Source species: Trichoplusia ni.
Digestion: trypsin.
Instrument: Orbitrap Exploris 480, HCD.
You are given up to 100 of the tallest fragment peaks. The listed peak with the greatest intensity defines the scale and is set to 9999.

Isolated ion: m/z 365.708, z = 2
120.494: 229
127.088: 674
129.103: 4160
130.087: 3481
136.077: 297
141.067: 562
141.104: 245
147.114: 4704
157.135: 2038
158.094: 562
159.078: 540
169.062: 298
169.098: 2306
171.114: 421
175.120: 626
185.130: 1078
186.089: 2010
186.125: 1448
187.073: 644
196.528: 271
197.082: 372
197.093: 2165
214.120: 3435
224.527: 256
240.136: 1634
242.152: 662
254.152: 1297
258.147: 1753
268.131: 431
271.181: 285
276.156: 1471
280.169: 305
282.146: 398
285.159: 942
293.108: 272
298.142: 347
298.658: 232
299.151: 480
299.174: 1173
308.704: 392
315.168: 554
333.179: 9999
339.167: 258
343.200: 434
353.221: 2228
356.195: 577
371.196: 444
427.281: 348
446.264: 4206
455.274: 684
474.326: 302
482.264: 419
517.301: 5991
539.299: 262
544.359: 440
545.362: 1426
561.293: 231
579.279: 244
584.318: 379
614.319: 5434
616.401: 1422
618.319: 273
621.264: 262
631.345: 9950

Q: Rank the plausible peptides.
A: VNAIGEK [0.99]

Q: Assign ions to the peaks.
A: 129.103 (y1-H2O), 130.087 (y1-NH3), 147.114 (y1), 157.135 (int(AI-CO)), 158.094 (int(NA-CO)), 159.078 (int(GE-CO)), 169.062 (int(GE-H2O)), 171.114 (int(IG)), 185.130 (int(AI)), 186.089 (int(NA)), 186.125 (a2), 187.073 (int(GE)), 197.093 (b2-NH3), 214.120 (b2), 242.152 (int(AIG)), 258.147 (y2-H2O), 268.131 (b3-NH3), 276.156 (y2), 285.159 (b3), 299.174 (int(NAI)), 315.168 (y3-H2O), 333.179 (y3), 356.195 (int(NAIG)), 371.196 (int(AIGE)), 446.264 (y4), 517.301 (y5), 614.319 (y6-NH3), 631.345 (y6)

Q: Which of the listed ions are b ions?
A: b2 and b3.

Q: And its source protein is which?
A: Beta-galactosidase (LOC113504558, A0A7E5WQU6), residues 1212 to 1218; it is shared, with other genes numbering 1.

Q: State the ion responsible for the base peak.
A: Identity of m/z 333.179: y3 - the last 3 residues (GEK), charge 1+.

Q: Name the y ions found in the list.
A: y1, y2, y3, y4, y5 and y6.